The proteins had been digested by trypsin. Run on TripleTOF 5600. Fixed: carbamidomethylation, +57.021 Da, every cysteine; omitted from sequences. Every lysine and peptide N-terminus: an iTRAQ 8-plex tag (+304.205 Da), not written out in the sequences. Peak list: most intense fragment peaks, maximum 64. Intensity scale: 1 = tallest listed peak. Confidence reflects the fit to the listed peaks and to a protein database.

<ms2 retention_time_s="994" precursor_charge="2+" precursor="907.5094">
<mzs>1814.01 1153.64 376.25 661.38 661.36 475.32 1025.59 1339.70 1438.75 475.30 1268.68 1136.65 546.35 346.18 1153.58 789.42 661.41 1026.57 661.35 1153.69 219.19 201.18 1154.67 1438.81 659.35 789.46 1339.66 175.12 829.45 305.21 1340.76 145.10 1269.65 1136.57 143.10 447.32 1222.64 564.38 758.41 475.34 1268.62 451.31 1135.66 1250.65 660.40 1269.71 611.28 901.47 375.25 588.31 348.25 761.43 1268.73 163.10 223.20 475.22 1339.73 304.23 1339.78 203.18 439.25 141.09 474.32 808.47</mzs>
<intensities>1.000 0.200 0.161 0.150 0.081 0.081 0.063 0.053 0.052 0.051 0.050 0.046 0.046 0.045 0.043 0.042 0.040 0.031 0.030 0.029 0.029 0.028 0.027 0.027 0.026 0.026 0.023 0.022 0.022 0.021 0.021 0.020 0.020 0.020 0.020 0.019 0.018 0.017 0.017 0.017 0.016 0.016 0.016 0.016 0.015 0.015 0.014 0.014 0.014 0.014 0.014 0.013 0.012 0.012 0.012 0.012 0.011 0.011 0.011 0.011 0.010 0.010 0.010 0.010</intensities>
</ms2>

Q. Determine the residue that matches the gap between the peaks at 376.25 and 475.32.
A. gap=99.07; residue=valine (V); residue mass=99.07

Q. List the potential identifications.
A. AVAN[Deamidated]QPVAVAIEGGGR - firm

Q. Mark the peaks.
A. y1+ at 175.12; y4+ at 346.18; y5+ at 475.22; y6+ at 588.31; y7+ at 659.35; y8+ at 758.41; y9+ at 829.45; y11+ at 1025.59; y12+ at 1153.64; y13+ at 1268.68; y14+ at 1339.70; y15+ at 1438.75; b1+ at 376.25; b2+ at 475.32; b3+ at 546.35; b4+ at 661.38; b5+ at 789.42; b11+ at 1339.78; y13-H2O+ at 1250.65; y14-H2O++ at 661.35; a1+ at 348.25; a2+ at 447.32; parent+ at 1814.01